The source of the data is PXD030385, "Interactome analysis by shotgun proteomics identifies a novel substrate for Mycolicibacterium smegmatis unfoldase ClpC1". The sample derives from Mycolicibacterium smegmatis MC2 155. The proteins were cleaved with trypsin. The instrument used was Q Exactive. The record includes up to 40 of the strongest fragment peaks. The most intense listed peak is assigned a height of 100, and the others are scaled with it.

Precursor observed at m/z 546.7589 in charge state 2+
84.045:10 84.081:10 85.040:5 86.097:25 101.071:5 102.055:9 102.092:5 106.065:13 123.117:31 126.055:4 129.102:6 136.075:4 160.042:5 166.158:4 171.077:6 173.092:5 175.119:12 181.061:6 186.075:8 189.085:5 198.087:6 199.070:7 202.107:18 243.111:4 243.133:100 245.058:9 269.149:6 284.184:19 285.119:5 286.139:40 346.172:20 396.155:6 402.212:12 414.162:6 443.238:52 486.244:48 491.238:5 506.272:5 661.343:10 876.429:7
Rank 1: ESGGTIGGQMR
Conf.: high
Alternative assignments: nothing close
Chemical formula: C42H73N15O17S
Monoisotopic mass: 1091.5030 Da
Protein: Valine--tRNA ligase (valS, I7G5N8)
Residues: 130-140
Protein's organism: Mycolicibacterium smegmatis
Residues whose order the peaks leave open: E1-S2, G3-T5, I6-G7, G8-M10
Matched peaks:
y1 175.119
y4 491.238
y6 661.343
y9 876.429
b2-H2O 199.070
b5-H2O 414.162
a1 102.055
a2 189.085
immonium E-H2O 84.045
immonium L/I 86.097
immonium Q 101.071